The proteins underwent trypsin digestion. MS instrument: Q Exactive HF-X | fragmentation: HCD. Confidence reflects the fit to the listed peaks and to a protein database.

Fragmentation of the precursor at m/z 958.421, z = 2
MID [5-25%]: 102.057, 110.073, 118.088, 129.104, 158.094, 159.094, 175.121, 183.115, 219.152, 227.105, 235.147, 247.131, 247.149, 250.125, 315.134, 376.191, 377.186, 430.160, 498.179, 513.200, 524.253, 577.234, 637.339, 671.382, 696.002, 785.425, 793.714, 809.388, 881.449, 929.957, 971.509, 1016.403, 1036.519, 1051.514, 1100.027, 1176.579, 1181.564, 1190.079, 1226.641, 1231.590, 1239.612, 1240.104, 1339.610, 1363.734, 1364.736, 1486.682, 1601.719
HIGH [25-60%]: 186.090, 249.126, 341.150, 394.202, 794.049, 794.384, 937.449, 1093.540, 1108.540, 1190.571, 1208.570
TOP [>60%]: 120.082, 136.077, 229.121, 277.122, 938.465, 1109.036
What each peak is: 175.121 -> y1 | 377.186 -> y3 | 524.253 -> y4 | 637.339 -> y5 | 809.388 -> y7 | 937.449 -> y8 | 1036.519 -> y9 | 1093.540 -> y10 | 1208.570 -> y11 | 1339.610 -> y12 | 1486.682 -> y13 | 1601.719 -> y14 | 186.090 -> b2 | 315.134 -> b3 | 430.160 -> b4 | 577.234 -> b5 | 158.094 -> a2 | 376.191 -> int. DLF | 102.057 -> immonium E | 120.082 -> immonium F
Interpretation: NAEDFMDGVQGDLFSDR
Match confidence: 99%
Modified residues: none; Explained intensity: 29%; Observed mass: 1914.827 Da; Residues whose order the peaks leave open: N1-A2, G11-D12, S15-D16